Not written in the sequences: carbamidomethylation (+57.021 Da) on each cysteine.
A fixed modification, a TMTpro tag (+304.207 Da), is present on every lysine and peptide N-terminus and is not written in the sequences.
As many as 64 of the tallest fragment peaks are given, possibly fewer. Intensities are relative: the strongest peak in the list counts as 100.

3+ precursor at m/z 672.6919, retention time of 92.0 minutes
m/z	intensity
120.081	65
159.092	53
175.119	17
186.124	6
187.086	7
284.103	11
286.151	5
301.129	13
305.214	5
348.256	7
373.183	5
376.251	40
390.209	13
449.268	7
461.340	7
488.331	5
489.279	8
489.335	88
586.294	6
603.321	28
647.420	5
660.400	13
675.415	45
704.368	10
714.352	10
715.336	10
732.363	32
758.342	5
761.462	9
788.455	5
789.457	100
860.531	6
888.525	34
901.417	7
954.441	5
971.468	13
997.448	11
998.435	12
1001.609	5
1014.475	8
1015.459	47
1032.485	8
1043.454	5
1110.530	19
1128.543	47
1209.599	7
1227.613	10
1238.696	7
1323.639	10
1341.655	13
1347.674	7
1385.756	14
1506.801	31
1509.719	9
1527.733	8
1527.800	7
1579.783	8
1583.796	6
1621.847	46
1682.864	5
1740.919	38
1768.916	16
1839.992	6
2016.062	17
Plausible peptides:
1. AIWNVIN[Ammonia-loss]WENVSQR (fair)
Interpreted peaks: 175.119 y1 | 390.209 y3 | 489.279 y4 | 603.321 y5 | 732.363 y6 | 1015.459 y8 | 1128.543 y9 | 1227.613 y10 | 1341.655 y11 | 1527.733 y12 | 376.251 b1 | 489.335 b2 | 675.415 b3 | 789.457 b4 | 888.525 b5 | 1001.609 b6 | 1527.800 b10 | 286.151 y2-NH3 | 373.183 y3-NH3 | 586.294 y5-NH3 | 714.352 y6-H2O | 715.336 y6-NH3 | 901.417 y7-NH3 | 997.448 y8-H2O | 998.435 y8-NH3 | 1110.530 y9-H2O | 1209.599 y10-H2O | 1323.639 y11-H2O | 1509.719 y12-H2O | 348.256 a1 | 461.340 a2 | 647.420 a3 | 761.462 a4 | 860.531 a5 | 2016.062 p | 284.103 internal-N[Ammonia-loss]W | 301.129 internal-WN | 159.092 Imm-W | 305.214 tag ion

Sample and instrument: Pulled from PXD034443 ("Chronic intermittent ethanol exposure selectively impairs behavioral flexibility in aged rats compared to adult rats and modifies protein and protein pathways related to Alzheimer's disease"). Source organism: Rattus norvegicus. Sample conditions: material: hippocampus; time: aged (70 weeks old at start); tmt mix: ethanol gavage and water gavage rats; fraction: 18. Cleaved with trypsin. Data were collected on Q Exactive HF.